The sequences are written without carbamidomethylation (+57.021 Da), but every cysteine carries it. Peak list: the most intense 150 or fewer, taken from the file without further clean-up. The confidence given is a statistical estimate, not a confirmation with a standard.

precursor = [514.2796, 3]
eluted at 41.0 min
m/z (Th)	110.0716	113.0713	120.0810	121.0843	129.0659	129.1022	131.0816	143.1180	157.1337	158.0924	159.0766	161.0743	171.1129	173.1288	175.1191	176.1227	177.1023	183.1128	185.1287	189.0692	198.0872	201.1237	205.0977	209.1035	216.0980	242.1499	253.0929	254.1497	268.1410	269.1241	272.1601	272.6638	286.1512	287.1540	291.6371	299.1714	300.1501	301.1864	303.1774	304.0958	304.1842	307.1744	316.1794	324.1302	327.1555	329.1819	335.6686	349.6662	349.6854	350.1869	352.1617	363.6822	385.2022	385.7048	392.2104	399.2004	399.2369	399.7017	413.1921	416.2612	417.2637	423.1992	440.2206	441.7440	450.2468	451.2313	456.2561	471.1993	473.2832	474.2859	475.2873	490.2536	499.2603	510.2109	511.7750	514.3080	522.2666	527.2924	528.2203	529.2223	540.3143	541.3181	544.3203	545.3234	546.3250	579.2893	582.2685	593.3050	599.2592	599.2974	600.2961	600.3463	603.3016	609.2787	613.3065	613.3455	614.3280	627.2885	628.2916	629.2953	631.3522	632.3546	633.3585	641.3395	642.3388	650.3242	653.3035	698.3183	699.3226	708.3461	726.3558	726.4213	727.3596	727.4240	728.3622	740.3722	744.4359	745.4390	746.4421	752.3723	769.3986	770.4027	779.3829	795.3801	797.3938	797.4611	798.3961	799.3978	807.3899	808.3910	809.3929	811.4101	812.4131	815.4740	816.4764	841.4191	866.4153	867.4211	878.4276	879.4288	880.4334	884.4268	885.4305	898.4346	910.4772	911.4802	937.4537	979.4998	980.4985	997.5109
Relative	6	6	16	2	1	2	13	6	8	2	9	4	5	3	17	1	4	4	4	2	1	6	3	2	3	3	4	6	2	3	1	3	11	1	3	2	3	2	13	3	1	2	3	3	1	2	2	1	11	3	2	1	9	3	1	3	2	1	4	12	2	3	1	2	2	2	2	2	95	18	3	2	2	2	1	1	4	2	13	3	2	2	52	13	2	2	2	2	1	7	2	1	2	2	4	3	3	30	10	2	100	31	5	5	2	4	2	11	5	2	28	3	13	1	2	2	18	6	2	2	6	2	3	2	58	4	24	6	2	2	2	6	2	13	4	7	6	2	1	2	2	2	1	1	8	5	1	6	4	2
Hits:
1. GFAHDVVALSAGIQR (prob. 99%)
Precursor error: +0.8 ppm | Cleavages seen: 12 of 14 | Observed mass: 1539.817 Da | Order taken from the database: G1-F2, A3-H4
Ion assignments:
175.1191  y1 +R
303.1774  y2 +Q
416.2612  y3 +I
473.2832  y4 +G
544.3203  y5 +A
272.6638  y5++
631.3522  y6 +S
316.1794  y6++
744.4359  y7 +L
815.4740  y8 +A
205.0977  b2 +GF
413.1921  b4 +AH
528.2203  b5 +D
627.2885  b6 +V
726.3558  b7 +V
363.6822  b7++
797.3938  b8 +A
399.2004  b8++
910.4772  b9 +L
997.5109  b10 +S
499.2603  b10++
158.0924  y1-NH3
286.1512  y2-NH3
399.2369  y3-NH3
456.2561  y4-NH3
527.2924  y5-NH3
613.3455  y6-H2O
614.3280  y6-NH3
307.1744  y6-H2O++
726.4213  y7-H2O
797.4611  y8-H2O
510.2109  b5-H2O
609.2787  b6-H2O
708.3461  b7-H2O
779.3829  b8-H2O
979.4998  b10-H2O
490.2536  b10-H2O++
177.1023  a2
599.2974  a6
769.3986  a8
129.0659  int AG
131.0816  int SA-CO
143.1180  int VA-CO
157.1337  int AL-CO
159.0766  int SA
171.1129  int VA
173.1288  int LS-CO
183.1128  int LS-H2O
185.1287  int AL
198.0872  int SAG-H2O
201.1237  int LS
209.1035  int AH
216.0980  int SAG
242.1499  int IQ
253.0929  int HD
254.1497  int ALS-H2O
272.1601  int ALS
299.1714  int GIQ
324.1302  int AHD
329.1819  int LSAG
352.1617  int HDV
423.1992  int AHDV
451.2313  int HDVV
471.1993  int FAHD
110.0716  H immonium
120.0810  F immonium
121.0843  F immonium M+1
176.1227  y1 M+1
287.1540  y2-NH3 M+1
399.7017  b8++ M+1
417.2637  y3 M+1
474.2859  y4 M+1
475.2873  y4 M+2
529.2223  b5 M+1
545.3234  y5 M+1
546.3250  y5 M+2
600.2961  a6 M+1
628.2916  b6 M+1
629.2953  b6 M+2
632.3546  y6 M+1
633.3585  y6 M+2
727.3596  b7 M+1
727.4240  y7-H2O M+1
728.3622  b7 M+2
745.4390  y7 M+1
746.4421  y7 M+2
770.4027  a8 M+1
798.3961  b8 M+1
799.3978  b8 M+2
816.4764  y8 M+1
911.4802  b9 M+1
980.4985  b10-H2O M+1

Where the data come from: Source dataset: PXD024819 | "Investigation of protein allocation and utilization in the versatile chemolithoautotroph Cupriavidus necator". Sample organism: Cupriavidus necator H16. Conditions of this sample: strain: H16 (DSM 428); genome: GCA_000009285.2; material: whole cells; setting: chemostat steady state; medium: minimal medium, ammonium limitation (fructose carbon source); dilution rate: 0.20 per hour. Digestion enzyme: trypsin. Setup: Q Exactive HF, HCD.